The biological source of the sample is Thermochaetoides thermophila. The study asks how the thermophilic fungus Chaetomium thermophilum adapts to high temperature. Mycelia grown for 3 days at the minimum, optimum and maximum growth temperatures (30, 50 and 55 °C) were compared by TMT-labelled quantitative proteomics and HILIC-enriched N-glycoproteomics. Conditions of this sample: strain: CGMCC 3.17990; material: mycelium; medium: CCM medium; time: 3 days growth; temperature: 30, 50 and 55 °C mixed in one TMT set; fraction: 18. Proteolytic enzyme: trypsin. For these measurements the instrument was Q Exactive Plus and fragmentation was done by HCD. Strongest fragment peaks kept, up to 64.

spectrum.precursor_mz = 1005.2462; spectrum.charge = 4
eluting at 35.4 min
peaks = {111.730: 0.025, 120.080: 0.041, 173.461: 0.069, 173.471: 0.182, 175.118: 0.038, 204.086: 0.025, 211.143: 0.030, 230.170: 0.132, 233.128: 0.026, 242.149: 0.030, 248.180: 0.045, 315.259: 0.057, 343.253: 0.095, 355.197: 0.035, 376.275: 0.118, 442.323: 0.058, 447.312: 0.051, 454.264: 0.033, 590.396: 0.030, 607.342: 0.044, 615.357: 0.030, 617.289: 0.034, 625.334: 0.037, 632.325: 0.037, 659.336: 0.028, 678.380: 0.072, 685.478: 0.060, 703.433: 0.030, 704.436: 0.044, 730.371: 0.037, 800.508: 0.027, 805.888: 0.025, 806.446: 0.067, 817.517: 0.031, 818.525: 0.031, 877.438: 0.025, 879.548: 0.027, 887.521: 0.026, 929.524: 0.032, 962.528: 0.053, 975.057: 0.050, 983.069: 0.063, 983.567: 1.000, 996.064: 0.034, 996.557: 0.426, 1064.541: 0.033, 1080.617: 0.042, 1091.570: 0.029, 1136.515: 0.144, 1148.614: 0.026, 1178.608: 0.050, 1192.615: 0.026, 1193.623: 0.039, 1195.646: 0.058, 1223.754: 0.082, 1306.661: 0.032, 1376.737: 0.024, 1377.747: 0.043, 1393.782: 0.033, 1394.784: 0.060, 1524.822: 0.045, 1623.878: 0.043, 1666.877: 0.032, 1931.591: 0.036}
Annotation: 376.28 is y1 +K(+229.16); 447.31 is y2 +A; 607.34 is y3 +C(+57.02); 678.38 is y4 +A; 962.53 is y7 +GVQ; 1091.57 is y8 +E; 1178.61 is y9 +S; 1306.66 is y10 +Q; 659.34 is b3 +(+229.16)-NWE; 730.37 is b4 +A; 877.44 is b5 +F; 1136.52 is b8 +GSD; 120.08 is immonium F; 230.17 is whole tag
Sequence: (+229.16)-NWEAFGSDPYLTGIAMSETIEGIQSEGVQAC(+57.02)AK(+229.16)
Assignment confidence: high
Close rivals: none in contention
Modifications: a TMT 6/10/11-plex tag on the N-terminus, carbamidomethylation on C31 and a TMT 6/10/11-plex tag on K33
Formula: C170[13C]8H275N41[15N]2O58S2
Calculated mass: 4016.9542 Da
Backbone bonds with an ion: 12 of 32
Protein match: Beta-glucosidase cel3A (CTHT_0064940, G0SG40)
Position in protein: 153-185
Observed mass: 4016.956 Da